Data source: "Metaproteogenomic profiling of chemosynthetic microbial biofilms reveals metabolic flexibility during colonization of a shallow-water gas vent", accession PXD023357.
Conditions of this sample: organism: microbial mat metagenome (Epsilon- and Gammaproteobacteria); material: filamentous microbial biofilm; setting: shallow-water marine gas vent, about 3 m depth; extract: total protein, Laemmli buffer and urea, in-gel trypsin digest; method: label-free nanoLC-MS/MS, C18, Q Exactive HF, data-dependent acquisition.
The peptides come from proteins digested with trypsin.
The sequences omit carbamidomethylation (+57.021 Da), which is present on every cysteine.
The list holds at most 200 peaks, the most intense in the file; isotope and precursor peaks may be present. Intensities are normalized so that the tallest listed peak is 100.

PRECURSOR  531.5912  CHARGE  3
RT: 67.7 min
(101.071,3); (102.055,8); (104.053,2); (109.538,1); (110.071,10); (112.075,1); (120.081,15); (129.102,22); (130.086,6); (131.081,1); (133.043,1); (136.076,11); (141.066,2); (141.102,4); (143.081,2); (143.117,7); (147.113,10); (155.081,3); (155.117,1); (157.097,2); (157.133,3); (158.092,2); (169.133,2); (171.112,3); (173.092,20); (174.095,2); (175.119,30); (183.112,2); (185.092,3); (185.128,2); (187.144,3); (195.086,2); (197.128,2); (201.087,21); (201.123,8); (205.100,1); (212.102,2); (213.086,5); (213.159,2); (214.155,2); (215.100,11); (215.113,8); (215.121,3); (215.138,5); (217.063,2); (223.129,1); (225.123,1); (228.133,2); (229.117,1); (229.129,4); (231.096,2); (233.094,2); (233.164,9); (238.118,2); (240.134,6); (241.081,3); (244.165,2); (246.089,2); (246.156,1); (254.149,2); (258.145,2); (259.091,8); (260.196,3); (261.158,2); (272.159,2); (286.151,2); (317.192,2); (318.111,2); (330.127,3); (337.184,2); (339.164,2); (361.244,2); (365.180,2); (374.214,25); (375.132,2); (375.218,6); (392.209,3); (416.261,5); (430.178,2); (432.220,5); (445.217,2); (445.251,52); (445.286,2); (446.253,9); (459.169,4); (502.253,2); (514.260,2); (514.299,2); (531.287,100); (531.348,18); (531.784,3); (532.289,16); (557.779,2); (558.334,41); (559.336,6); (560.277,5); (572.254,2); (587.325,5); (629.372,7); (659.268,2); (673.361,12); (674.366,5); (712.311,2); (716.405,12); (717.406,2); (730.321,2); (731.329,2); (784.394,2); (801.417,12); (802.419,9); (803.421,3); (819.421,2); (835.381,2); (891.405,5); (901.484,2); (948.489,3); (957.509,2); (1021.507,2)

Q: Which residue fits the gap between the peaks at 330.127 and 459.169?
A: The peaks are 129.042 apart, matching glutamate (E) with residue mass 129.043.

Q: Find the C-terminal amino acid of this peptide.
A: Arginine, written R.

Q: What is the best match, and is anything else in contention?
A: AEEELGTM[Oxidation]SAIAGAAR (confidence 0.99)

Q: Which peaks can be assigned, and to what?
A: y1 at 175.119; y2 at 246.156; y3 at 317.192; y4 at 374.214; y5 at 445.251; y5(2+) at 223.129; y6 at 558.334; y7 at 629.372; y8 at 716.405; y9(2+) at 432.220; y11 at 1021.507; b2 at 201.087; b3 at 330.127; b4 at 459.169; b5 at 572.254; b7 at 730.321; y1-17 at 158.092; y2-17 at 229.129; y11-64 at 957.509; y11-18(2+) at 502.253; b7-18 at 712.311; a2 at 173.092; int AA at 143.081; int LG-28 at 143.117; int AI-28 at 157.133; int LG at 171.112; int AI at 185.128; int EE-28 at 231.096; int EE-18 at 241.081; int LGT-18 at 254.149; int EE at 259.091; int LGT at 272.159; imm(E) at 102.055; imm(M) at 104.053; a2 13C at 174.095; y4 13C at 375.218; y5 13C at 446.253; y6 13C at 559.336; y8 13C at 717.406

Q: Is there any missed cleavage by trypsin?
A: Missed cleavages: none.

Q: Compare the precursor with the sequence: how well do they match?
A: Taking 531.5910 as the calculated m/z, the error equals +0.4 ppm.

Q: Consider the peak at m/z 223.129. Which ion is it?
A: m/z 223.129 is assigned as y5(2+), that is, the last 5 residues (AGAAR), charge 2+.